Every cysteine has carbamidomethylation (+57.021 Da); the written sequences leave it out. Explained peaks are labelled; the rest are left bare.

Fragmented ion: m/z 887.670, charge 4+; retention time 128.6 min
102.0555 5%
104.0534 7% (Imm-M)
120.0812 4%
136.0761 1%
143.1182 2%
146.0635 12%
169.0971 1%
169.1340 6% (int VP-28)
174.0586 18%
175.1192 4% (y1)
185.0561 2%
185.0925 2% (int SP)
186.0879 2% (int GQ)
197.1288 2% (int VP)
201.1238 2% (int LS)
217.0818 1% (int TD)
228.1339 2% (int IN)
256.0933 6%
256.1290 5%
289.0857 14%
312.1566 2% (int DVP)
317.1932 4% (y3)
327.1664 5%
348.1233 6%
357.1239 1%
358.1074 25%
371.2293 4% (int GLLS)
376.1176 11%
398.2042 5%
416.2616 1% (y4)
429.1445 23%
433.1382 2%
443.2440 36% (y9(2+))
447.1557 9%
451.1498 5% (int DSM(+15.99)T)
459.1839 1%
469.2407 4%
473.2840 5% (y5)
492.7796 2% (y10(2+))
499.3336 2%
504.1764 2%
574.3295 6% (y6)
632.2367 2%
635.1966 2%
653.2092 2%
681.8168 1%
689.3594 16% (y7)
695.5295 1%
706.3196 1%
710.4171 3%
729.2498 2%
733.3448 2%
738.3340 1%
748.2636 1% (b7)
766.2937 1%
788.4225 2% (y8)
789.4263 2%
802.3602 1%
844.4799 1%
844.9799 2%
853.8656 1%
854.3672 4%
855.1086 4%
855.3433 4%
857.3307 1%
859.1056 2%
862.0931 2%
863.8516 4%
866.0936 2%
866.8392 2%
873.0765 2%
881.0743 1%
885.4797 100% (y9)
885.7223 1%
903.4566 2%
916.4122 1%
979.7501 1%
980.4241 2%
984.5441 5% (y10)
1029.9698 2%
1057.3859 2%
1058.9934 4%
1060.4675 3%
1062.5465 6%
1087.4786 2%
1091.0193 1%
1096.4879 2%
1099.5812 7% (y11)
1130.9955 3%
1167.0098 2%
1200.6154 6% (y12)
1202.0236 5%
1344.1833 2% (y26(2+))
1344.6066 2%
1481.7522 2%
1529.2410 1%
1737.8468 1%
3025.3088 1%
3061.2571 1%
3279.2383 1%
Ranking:
1) (+43.01)-MDSAGQDINLNSPNKGLLSDSM(+15.99)TDVPVDTGVAAR [0.85]
2) (+43.01)-M(+15.99)DSAGQDINLNSPNKGLLSDSMTDVPVDTGVAAR [0.05]
Modified residues: carbamylation on the N-terminus and oxidation on M22
Chemical formula: C144H239N43O57S2
Monoisotopic mass: 3546.6566 Da
Matched intensity: 46%

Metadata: The origin of the sample is Homo sapiens. Sample conditions: strain: K562; material: cytoplasmic fraction; extract: total protein; method: nanoLC-MS/MS Q Exactive Plus, data-dependent. Proteins were digested with trypsin. Ion dissociation was performed by HCD.